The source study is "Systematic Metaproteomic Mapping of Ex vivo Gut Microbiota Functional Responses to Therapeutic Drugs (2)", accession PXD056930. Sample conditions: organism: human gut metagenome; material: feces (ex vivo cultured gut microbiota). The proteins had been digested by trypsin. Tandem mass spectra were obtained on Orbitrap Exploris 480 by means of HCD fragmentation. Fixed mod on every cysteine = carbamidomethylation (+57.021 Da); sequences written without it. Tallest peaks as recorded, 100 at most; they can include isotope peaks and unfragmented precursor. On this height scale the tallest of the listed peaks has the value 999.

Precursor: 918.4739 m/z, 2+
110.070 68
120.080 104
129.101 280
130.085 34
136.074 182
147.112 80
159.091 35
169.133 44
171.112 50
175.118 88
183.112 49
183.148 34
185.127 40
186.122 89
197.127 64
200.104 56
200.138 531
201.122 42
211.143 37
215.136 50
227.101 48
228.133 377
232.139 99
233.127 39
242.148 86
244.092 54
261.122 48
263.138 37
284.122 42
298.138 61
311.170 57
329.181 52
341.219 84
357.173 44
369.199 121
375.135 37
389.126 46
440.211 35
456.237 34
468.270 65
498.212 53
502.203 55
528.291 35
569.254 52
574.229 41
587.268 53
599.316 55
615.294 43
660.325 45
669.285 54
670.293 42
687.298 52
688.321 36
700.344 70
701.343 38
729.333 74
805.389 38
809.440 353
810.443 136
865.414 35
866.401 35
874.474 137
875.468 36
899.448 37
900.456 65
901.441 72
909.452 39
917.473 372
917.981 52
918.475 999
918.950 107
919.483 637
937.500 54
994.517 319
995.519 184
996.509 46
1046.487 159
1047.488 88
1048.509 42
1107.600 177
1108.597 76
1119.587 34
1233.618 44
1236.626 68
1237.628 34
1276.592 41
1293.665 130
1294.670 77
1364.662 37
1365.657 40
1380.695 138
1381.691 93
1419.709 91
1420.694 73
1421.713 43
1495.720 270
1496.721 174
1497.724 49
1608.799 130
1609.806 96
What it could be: {"NIIDSGEIGQPLMVHGR": 0.99}
Modifications: none; Elemental formula: C78H130N24O25S; Calculated monoisotopic mass: 1834.9360 Da; Precursor error: -1.5 ppm; Matched intensity: 54%; Measured neutral mass: 1834.933 Da
Annotated peaks: y1 = 175.12 | y2 = 232.14 | y3 = 369.20 | y4 = 468.27 | y5 = 599.32 | y7 = 809.44 | y8 = 937.50 | y9 = 994.52 | y10 = 1107.60 | y11 = 1236.63 | y12 = 1293.67 | y13 = 1380.70 | y14 = 1495.72 | y15 = 1608.80 | b2 = 228.13 | b3 = 341.22 | b4 = 456.24 | b7 = 729.33 | b9 = 899.45 | a2 = 200.14 | a7 = 701.34 | precursor-H2O++ = 909.45 | precursor++ = 918.48 | internal IG = 171.11 | internal PL-CO = 183.15 | internal PL = 211.14 | internal GEIG = 357.17 | internal DSGE = 389.13 | imm(H) = 110.07 | y7 isotope = 810.44 | y9 isotope = 995.52 | y10 isotope = 1108.60 | y11 isotope = 1237.63 | y12 isotope = 1294.67 | y13 isotope = 1381.69 | y14 isotope = 1496.72 | y14 2nd isotope = 1497.72 | y15 isotope = 1609.81